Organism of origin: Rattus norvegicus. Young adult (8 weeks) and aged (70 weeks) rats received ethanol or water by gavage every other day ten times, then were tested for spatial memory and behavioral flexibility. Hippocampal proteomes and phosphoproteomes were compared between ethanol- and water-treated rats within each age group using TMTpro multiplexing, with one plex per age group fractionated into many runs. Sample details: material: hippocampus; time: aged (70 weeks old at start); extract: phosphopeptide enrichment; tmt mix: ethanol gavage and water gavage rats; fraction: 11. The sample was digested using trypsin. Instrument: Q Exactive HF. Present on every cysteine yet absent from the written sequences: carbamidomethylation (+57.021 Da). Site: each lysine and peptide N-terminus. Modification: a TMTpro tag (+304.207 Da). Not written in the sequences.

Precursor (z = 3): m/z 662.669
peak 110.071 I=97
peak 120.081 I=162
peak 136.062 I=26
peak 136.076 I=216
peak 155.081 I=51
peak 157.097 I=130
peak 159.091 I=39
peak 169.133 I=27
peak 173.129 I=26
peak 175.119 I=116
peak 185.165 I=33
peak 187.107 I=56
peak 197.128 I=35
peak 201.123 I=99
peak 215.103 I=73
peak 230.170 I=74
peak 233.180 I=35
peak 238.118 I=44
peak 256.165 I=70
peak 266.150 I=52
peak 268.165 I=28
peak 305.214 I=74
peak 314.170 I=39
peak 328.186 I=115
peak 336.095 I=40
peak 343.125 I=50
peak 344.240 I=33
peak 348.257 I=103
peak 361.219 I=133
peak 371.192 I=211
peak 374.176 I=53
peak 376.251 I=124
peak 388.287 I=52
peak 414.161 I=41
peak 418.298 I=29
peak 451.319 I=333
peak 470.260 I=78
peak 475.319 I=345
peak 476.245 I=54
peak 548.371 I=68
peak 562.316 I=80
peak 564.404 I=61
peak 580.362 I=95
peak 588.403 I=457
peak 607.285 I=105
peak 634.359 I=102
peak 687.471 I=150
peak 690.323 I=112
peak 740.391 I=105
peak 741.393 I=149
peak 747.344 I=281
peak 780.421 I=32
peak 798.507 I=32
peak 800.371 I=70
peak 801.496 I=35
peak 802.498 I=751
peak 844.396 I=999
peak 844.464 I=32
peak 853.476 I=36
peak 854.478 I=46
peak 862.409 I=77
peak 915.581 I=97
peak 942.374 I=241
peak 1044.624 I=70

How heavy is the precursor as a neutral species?
By the relation M = (m/z − 1.00728) × 3, M is 1984.985 Da.

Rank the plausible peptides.
AVLVDLEPGT(+79.97)MDSVR [secure, 99%]

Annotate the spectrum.
155.081  int. PG
175.119  y(1)
187.107  int. SV
215.103  int. VD
305.214  intact tag
328.186  int. LVD
336.095  int. PGT(+79.97)
348.257  a(1)
361.219  y(3)
374.176  y(7)-H3PO4(2+)
376.251  b(1)
414.161  y(7)-H2O(2+)
475.319  b(2)
476.245  y(4)
588.403  b(3)
607.285  y(5)
687.471  b(4)
690.323  y(6)-H3PO4
747.344  y(7)-H3PO4
802.498  b(5)
844.396  y(8)-H3PO4
915.581  b(6)
942.374  y(8)
1044.624  b(7)

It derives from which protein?
Tubulin beta-4B chain (Tubb4b, Q6P9T8), residues 63 to 77; the same sequence is also encoded elsewhere (other genes: 2).